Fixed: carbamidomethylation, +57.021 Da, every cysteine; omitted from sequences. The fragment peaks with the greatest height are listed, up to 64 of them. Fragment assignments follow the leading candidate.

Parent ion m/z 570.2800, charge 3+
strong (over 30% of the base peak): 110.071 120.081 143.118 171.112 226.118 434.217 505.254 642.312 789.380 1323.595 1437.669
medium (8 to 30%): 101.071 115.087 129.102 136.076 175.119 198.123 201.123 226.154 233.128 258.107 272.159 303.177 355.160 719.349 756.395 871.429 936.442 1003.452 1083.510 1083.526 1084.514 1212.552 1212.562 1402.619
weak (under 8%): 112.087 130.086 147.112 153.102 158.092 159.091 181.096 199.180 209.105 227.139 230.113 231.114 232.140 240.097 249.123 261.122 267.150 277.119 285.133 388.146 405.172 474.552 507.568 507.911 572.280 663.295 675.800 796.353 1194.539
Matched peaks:
y1 +R	175.119
y2 +G	232.140
y3 +A	303.177
y4 +M	434.217
y5 +A	505.254
y6 +H	642.312
y7 +F	789.380
y8 +F	936.442
y9 +F	1083.526
y10 +E	1212.562
y12 +PQ	1437.669
b2 +GL	171.112
b3 +T	272.159
y1-NH3	158.092
y10-H2O	1194.539
y11-NH3	1323.595
b2-H2O	153.102
a2	143.118
int(PQ-CO)	198.123
int(HA)	209.105
int(PQ)	226.118
int(QE-CO)	230.113
int(QE-H2O)	240.097
int(EF-CO)	249.123
int(QE)	258.107
int(EF)	277.119
int(FH)	285.133
int(PQE)	355.160
Imm-Q	101.071
Imm-H	110.071
Imm-R-NH3	112.087
Imm-F	120.081
Matches:
1) GLTPQEFFFHAMAGR 0.99
Matched intensity: 76%
Residues the ladder does not order: G1-L2, P4-Q5

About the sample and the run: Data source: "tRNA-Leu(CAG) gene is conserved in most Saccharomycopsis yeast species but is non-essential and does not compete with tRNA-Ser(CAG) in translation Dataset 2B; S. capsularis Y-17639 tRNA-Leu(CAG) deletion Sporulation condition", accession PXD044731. The sample is from Saccharomycopsis capsularis. Recorded for this sample: strain: NRRL Y-17639; genotype: tRNA-Leu(CAG) deletion; material: cells; treatment: sporulation condition; medium: YM agar; time: 24 days at 25 °C. The protease here was trypsin. The data come from Q Exactive. These are deconvoluted peaks, so an ion of higher charge, the precursor included, can appear at its 1+ m/z.